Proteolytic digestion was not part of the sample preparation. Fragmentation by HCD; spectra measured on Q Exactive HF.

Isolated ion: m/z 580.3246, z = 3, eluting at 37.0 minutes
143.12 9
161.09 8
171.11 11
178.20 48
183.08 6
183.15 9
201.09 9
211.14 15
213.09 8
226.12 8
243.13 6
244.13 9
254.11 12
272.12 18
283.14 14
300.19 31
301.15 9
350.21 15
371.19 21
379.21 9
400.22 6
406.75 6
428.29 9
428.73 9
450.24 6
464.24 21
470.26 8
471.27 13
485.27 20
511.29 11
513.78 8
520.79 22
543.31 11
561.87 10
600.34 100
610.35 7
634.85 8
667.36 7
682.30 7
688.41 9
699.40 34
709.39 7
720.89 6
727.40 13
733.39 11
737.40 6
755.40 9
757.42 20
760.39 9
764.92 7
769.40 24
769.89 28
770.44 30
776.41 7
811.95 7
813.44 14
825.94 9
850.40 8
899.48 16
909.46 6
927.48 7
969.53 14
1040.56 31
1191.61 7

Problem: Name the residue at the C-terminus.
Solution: A (alanine).

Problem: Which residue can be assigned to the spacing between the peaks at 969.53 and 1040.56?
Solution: Peak-to-peak difference 71.03; matches alanine (A), residue mass 71.04.

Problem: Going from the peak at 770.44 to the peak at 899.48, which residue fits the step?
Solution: Gap 129.04: glutamate (E), residue mass 129.04.

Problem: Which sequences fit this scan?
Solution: LPAKESTLEAVGDKPLA
Conf.: confident, 99%

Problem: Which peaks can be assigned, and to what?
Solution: 300.19 -> y3, 428.29 -> y4, 543.31 -> y5, 600.34 -> y6, 699.40 -> y7, 350.21 -> y7^2, 770.44 -> y8, 899.48 -> y9, 450.24 -> y9^2, 764.92 -> y15^2, 813.44 -> y16^2, 211.14 -> b2, 727.40 -> b7, 969.53 -> b9, 485.27 -> b9^2, 1040.56 -> b10, 520.79 -> b10^2, 709.39 -> b7-H2O, 183.15 -> a2, 143.12 -> internal AV-CO, 171.11 -> internal AV, 183.08 -> internal EA-H2O, 201.09 -> internal EA, 243.13 -> internal LE, 244.13 -> internal DK, 272.12 -> internal VGD, 301.15 -> internal GDK, 400.22 -> internal VGDK

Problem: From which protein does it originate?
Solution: Carbonic anhydrase (LOC112284757, A0A2K1KBP3), residues 223 to 239.

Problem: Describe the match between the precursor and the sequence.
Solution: The calculated m/z equals 580.3244; accordingly, the error equals +0.4 ppm.

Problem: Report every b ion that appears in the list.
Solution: b2, b7, b9 and b10.